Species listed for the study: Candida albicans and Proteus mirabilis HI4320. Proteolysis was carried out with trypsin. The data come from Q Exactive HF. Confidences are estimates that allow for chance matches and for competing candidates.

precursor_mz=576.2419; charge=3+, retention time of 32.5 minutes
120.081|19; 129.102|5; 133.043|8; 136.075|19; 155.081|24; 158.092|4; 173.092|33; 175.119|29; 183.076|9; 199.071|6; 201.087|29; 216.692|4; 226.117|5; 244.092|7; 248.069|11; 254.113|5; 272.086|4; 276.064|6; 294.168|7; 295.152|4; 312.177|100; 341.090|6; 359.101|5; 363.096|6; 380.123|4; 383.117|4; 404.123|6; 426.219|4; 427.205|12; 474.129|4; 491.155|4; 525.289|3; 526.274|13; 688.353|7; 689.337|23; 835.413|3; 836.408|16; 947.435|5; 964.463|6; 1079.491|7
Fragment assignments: y1 at 175.119; y2 at 312.177; y3 at 427.205; y4 at 526.274; y5 at 689.337; y6 at 836.408; y7 at 964.463; y8 at 1079.491; b2 at 201.087; y1-NH3 at 158.092; y2-H2O at 294.168; y2-NH3 at 295.152; y7-NH3 at 947.435; b2-H2O at 183.076; b3-H2O at 254.113; a2 at 173.092; internal DQ at 244.092; internal SC(+57.02) at 248.069; internal C(+57.02)D at 276.064; internal SC(+57.02)D at 363.096; internal C(+57.02)DQ at 404.123; internal SC(+57.02)DQ at 491.155; immonium F at 120.081; immonium C(cam) at 133.043; immonium Y at 136.075
Ranked matches:
1. EAAESC(+57.02)DQFYVN(+0.98)HR (prob. 99%)
Share of listed intensity explained: 81% | Bond coverage: 9 of 13 | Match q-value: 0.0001